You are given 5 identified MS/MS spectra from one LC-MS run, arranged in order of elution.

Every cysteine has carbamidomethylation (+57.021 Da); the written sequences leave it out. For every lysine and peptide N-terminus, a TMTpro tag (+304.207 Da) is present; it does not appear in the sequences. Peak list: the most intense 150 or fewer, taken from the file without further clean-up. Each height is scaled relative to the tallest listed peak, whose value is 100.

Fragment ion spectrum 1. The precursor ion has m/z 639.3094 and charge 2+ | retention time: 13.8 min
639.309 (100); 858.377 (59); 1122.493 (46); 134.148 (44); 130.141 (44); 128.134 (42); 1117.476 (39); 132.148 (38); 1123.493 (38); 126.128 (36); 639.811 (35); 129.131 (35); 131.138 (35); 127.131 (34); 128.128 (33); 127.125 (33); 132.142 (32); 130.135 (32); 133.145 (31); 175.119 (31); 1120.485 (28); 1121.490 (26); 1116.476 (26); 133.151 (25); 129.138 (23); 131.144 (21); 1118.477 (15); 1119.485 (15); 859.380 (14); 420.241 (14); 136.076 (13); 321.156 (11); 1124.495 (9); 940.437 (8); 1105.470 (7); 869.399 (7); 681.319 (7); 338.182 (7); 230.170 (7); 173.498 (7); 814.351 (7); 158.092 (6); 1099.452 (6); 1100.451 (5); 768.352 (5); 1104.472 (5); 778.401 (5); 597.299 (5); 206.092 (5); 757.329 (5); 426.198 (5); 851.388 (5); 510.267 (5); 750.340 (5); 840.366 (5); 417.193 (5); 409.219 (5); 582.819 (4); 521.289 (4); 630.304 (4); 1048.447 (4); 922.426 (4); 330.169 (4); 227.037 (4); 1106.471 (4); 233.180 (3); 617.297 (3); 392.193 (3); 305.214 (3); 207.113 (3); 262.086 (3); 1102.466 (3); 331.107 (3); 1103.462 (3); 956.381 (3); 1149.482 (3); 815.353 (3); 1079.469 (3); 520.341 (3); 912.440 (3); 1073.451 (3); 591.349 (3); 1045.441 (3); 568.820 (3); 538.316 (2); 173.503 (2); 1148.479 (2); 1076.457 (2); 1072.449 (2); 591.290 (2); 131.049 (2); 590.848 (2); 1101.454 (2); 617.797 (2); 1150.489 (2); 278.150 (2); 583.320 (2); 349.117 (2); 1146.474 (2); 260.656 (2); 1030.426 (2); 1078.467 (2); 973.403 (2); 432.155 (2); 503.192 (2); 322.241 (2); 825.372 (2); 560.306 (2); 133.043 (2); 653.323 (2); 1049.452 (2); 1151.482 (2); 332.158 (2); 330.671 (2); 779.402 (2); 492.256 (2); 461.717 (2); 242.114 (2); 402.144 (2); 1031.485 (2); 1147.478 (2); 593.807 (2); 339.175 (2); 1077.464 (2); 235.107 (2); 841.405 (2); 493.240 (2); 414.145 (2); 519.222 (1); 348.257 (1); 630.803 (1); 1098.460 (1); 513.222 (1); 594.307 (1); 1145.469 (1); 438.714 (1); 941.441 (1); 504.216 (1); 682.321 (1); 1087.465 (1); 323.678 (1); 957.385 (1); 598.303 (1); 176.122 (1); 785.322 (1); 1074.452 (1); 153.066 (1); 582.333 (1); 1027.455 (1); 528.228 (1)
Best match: DTCSTAYR, firm
Marked peaks: 126.128 reporter, 127.125 reporter, 127.131 reporter, 128.128 reporter, 128.134 reporter, 129.131 reporter, 129.138 reporter, 130.135 reporter, 130.141 reporter, 131.138 reporter, 131.144 reporter, 132.142 reporter, 132.148 reporter, 133.043 imm. C(cam), 133.145 reporter, 133.151 reporter, 134.148 reporter, 136.076 imm. Y, 158.092 y1-NH3, 175.119 y1, 176.122 y1 isotope, 207.113 int(AY-CO), 235.107 int(AY), 262.086 int(TC), 305.214 tag ion, 321.156 y2-NH3, 331.107 int(TCS-H2O), 338.182 y2, 349.117 int(TCS), 392.193 y3-NH3, 409.219 y3, 420.241 b1, 492.256 y4-H2O, 493.240 y4-NH3, 510.267 y4, 521.289 b2, 597.299 y5, 598.303 y5 isotope, 630.304 parent-H2O++, 630.803 parent-H2O++ isotope, 639.309 parent++, 639.811 parent++ isotope, 653.323 a3, 681.319 b3, 682.321 b3 isotope, 750.340 b4-H2O, 757.329 y6, 768.352 b4, 840.366 y7-H2O, 841.405 a5, 851.388 b5-H2O, 858.377 y7, 859.380 y7 isotope, 869.399 b5, 912.440 a6, 922.426 b6-H2O, 940.437 b6, 941.441 b6 isotope

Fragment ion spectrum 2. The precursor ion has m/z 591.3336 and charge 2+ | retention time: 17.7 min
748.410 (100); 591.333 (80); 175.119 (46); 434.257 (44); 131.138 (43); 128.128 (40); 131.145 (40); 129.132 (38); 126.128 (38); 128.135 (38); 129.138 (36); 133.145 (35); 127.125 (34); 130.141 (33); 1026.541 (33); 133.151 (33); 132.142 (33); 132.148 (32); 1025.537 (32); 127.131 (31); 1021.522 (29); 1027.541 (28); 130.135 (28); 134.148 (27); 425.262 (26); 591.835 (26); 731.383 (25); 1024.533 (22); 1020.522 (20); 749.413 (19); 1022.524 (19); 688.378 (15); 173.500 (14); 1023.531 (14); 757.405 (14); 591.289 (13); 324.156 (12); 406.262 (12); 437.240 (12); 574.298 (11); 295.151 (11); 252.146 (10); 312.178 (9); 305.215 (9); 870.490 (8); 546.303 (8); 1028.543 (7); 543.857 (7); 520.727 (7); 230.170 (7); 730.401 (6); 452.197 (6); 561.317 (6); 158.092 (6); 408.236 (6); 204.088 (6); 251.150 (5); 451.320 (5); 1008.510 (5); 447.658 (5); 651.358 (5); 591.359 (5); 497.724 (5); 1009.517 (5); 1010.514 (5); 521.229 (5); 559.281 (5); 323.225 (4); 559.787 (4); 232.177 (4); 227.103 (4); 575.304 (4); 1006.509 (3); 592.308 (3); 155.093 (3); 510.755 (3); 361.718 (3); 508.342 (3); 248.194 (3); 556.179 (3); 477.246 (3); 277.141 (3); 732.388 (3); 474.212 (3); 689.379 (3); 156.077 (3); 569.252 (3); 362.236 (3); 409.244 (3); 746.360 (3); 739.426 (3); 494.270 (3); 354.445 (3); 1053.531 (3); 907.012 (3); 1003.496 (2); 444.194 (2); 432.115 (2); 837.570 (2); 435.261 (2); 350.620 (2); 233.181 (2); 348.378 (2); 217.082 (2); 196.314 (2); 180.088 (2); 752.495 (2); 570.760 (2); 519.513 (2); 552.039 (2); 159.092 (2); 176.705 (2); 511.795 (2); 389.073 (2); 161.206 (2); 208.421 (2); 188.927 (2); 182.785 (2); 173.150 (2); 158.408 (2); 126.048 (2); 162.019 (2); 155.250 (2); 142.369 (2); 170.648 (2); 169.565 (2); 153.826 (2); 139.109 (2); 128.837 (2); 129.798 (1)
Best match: EPPEIHR, good
Marked peaks: 126.128 reporter, 127.125 reporter, 127.131 reporter, 128.128 reporter, 128.135 reporter, 129.132 reporter, 129.138 reporter, 130.135 reporter, 130.141 reporter, 131.138 reporter, 131.145 reporter, 132.142 reporter, 132.148 reporter, 133.145 reporter, 133.151 reporter, 134.148 reporter, 158.092 y1-NH3, 175.119 y1, 227.103 int(PE), 251.150 int(IH), 295.151 y2-NH3, 305.215 tag ion, 312.178 y2, 324.156 int(PPE), 406.262 a1, 408.236 y3-NH3, 425.262 y3, 434.257 b1, 435.261 b1 isotope, 437.240 int(PPEI), 477.246 int(PEIH), 574.298 int(PPEIH), 575.304 int(PPEIH) isotope, 591.333 parent++, 591.835 parent++ isotope, 651.358 y5, 730.401 y6-H2O, 731.383 y6-NH3, 732.388 y6-NH3 isotope, 748.410 y6, 749.413 y6 isotope, 757.405 b4, 870.490 b5

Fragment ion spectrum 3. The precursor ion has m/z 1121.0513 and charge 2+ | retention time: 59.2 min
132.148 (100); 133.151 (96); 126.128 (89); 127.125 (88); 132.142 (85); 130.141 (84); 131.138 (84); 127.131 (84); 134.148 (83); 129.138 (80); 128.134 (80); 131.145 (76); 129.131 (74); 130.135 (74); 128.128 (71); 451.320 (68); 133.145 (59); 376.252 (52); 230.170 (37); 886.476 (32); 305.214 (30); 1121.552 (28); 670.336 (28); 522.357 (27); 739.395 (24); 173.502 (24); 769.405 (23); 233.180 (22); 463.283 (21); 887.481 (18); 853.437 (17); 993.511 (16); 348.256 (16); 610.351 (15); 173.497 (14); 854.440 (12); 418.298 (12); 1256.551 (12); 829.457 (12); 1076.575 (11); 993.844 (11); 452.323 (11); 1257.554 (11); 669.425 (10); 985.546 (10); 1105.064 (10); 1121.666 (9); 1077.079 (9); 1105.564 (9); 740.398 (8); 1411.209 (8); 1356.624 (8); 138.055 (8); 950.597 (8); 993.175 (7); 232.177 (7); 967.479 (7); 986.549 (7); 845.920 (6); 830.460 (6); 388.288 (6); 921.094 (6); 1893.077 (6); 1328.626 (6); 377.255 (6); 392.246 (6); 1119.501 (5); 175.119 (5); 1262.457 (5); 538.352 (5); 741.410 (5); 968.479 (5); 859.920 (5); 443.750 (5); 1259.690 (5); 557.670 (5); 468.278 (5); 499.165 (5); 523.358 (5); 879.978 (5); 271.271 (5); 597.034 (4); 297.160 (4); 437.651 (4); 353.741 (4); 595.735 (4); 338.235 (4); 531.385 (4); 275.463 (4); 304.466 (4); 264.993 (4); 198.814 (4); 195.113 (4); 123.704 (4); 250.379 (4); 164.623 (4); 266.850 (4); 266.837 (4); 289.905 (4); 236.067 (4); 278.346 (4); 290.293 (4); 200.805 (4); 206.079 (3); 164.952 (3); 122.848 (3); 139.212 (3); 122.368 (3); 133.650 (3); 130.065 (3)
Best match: ASFENNCEVGCFAK, firm
Marked peaks: 126.128 reporter, 127.125 reporter, 127.131 reporter, 128.128 reporter, 128.134 reporter, 129.131 reporter, 129.138 reporter, 130.135 reporter, 130.141 reporter, 131.138 reporter, 131.145 reporter, 132.142 reporter, 132.148 reporter, 133.145 reporter, 133.151 reporter, 134.148 reporter, 305.214 tag ion, 348.256 a1, 376.252 b1, 377.255 b1 isotope, 451.320 y1, 452.323 y1 isotope, 463.283 b2, 522.357 y2, 523.358 y2 isotope, 610.351 b3, 669.425 y3, 739.395 b4, 740.398 b4 isotope, 829.457 y4, 830.460 y4 isotope, 853.437 b5, 854.440 b5 isotope, 886.476 y5, 887.481 y5 isotope, 967.479 b6, 968.479 b6 isotope, 985.546 y6, 986.549 y6 isotope, 1256.551 b8, 1257.554 b8 isotope

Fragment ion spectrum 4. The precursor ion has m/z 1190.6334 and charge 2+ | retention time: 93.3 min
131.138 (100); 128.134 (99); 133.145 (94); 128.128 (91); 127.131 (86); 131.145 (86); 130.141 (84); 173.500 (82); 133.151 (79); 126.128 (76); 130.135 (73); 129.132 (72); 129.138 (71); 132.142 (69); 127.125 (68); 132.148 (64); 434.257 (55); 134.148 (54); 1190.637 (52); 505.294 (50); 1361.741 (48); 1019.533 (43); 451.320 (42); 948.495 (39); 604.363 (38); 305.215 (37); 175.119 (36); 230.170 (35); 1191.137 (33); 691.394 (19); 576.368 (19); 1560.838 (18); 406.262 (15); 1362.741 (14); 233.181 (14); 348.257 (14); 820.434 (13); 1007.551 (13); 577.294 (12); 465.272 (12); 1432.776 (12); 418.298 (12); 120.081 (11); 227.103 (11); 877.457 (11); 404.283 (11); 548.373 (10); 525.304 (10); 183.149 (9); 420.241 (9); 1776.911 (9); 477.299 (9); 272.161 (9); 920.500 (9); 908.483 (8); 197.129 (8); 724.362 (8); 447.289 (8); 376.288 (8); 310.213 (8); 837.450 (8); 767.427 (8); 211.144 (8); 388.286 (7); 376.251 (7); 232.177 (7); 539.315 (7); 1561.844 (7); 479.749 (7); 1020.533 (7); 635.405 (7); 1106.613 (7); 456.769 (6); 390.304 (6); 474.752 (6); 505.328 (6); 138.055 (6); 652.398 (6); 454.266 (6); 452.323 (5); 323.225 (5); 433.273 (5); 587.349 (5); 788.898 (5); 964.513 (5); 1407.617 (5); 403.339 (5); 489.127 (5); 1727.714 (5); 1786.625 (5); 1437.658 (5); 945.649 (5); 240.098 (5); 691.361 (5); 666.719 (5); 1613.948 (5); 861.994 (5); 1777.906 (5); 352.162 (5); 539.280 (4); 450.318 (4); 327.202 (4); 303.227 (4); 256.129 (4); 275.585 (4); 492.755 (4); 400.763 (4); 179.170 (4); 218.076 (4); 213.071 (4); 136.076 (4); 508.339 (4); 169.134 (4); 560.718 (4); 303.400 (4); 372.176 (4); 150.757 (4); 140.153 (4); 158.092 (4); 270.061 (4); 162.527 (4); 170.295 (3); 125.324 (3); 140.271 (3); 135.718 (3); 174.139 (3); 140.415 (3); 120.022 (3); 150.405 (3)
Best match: EAVSEGAAPGTVVALFSVTDR, firm
Marked peaks: 120.081 imm. F, 126.128 reporter, 127.125 reporter, 127.131 reporter, 128.128 reporter, 128.134 reporter, 129.132 reporter, 129.138 reporter, 130.135 reporter, 130.141 reporter, 131.138 reporter, 131.145 reporter, 132.142 reporter, 132.148 reporter, 133.145 reporter, 133.151 reporter, 134.148 reporter, 158.092 y1-NH3, 175.119 y1, 256.129 int(PGT), 305.215 tag ion, 406.262 a1, 434.257 b1, 454.266 int(PGTVV), 477.299 a2, 505.294 b2, 525.304 int(PGTVVA), 576.368 a3, 577.294 y5, 604.363 b3, 691.394 b4, 724.362 y6, 820.434 b5, 837.450 y7, 877.457 b6, 908.483 y8, 920.500 a7, 948.495 b7, 1007.551 y9, 1019.533 b8, 1020.533 b8 isotope, 1106.613 y10, 1190.637 parent++, 1191.137 parent++ isotope, 1361.741 y13, 1362.741 y13 isotope, 1432.776 y14, 1560.838 y16, 1561.844 y16 isotope, 1776.911 y18, 1777.906 y18 isotope

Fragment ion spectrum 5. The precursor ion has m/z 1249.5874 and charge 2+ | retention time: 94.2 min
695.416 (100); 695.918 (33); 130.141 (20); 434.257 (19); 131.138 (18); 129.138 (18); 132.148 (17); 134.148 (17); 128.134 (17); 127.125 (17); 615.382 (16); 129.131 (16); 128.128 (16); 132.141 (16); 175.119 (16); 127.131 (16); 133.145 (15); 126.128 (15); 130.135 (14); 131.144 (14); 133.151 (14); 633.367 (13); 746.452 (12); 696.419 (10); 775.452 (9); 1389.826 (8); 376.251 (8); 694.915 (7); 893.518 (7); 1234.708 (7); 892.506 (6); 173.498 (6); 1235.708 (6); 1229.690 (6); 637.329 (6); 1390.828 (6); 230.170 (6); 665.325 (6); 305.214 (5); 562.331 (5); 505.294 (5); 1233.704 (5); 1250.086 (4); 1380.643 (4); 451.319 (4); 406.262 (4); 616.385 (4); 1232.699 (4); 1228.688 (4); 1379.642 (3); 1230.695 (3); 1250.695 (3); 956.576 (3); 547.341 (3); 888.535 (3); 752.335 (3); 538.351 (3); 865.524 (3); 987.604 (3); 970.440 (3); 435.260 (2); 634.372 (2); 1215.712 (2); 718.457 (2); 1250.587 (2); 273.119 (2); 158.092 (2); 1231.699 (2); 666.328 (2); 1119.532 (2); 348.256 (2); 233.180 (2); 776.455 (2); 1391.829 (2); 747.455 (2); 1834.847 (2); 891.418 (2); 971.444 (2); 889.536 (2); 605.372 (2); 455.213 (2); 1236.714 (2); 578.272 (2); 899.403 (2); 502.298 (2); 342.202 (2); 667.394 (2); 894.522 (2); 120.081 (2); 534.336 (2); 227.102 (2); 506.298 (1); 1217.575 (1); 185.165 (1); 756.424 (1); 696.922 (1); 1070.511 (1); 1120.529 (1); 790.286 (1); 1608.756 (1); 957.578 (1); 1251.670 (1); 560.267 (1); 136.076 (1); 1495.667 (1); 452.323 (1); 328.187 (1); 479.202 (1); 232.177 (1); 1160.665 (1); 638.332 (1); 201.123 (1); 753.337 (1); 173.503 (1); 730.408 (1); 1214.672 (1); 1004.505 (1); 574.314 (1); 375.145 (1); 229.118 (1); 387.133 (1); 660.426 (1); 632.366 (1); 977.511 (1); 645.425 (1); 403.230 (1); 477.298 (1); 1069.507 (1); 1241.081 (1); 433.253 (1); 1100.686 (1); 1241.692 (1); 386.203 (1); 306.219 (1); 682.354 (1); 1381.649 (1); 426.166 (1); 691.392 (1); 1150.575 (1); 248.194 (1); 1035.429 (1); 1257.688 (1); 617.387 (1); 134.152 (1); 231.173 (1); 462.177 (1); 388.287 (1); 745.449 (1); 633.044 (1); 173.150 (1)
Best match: EACPELDYFVAFSSVSCGR, firm
Marked peaks: 120.081 imm. F, 126.128 reporter, 127.125 reporter, 127.131 reporter, 128.128 reporter, 128.134 reporter, 129.131 reporter, 129.138 reporter, 130.135 reporter, 130.141 reporter, 131.138 reporter, 131.144 reporter, 132.141 reporter, 132.148 reporter, 133.145 reporter, 133.151 reporter, 134.148 reporter, 134.152 reporter, 136.076 imm. Y, 158.092 y1-NH3, 175.119 y1, 305.214 tag ion, 306.219 tag ion isotope, 375.145 y3-NH3, 387.133 int(CPE), 406.262 a1, 426.166 int(DYF), 434.257 b1, 435.260 b1 isotope, 455.213 int(PELD), 462.177 y4-NH3, 477.298 a2, 479.202 y4, 505.294 b2, 506.298 b2 isotope, 578.272 y5, 637.329 a3, 638.332 a3 isotope, 665.325 b3, 666.328 b3 isotope, 752.335 y7, 753.337 y7 isotope, 891.418 b5, 899.403 y8, 970.440 y9, 971.444 y9 isotope, 1004.505 b6, 1069.507 y10, 1119.532 b7, 1120.529 b7 isotope, 1241.081 parent-NH3++, 1379.642 y12, 1380.643 y12 isotope, 1381.649 y12 2nd isotope

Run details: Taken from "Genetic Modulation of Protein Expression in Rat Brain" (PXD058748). Taxon: Rattus norvegicus. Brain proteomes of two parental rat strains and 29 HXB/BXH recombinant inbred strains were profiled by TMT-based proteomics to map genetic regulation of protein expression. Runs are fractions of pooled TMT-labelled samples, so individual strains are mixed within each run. Experimental condition: material: whole brain. Digest: trypsin. Instrument = Orbitrap Fusion; fragmentation = HCD.